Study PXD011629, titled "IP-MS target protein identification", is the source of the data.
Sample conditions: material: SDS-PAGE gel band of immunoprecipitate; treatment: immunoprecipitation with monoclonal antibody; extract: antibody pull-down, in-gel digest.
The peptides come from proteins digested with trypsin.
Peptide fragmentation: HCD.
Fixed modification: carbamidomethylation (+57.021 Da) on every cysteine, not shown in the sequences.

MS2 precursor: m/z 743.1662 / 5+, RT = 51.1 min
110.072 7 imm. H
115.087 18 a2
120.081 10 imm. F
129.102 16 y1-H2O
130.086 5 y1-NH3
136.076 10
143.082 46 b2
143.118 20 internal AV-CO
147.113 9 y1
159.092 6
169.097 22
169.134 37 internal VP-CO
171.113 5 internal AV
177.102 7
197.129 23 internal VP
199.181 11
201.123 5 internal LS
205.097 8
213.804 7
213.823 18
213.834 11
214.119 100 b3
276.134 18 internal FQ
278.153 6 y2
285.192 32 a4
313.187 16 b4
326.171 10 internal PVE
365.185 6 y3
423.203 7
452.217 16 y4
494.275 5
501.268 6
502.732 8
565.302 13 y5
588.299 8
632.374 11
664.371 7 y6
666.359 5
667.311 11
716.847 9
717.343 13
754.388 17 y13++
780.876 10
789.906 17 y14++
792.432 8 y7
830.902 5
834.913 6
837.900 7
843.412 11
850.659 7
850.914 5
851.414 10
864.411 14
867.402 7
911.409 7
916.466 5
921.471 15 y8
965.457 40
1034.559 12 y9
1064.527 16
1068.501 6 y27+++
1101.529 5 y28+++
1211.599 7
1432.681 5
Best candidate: AAAVPVEFQEHHLSEVQNM[+15.9949]ASEEKLEQVLSSMK
Confidence in the match: 99%
Alternatives: none
Calculated mass: 3710.7920 Da | Error: +0.7 ppm | Share of listed intensity explained: 59% | Cleavages seen: 16 of 32 | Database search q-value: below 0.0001 | Species: Homo sapiens | Precursor neutral mass: 3710.795 Da | Order taken from the database: E7-M19, S21-K24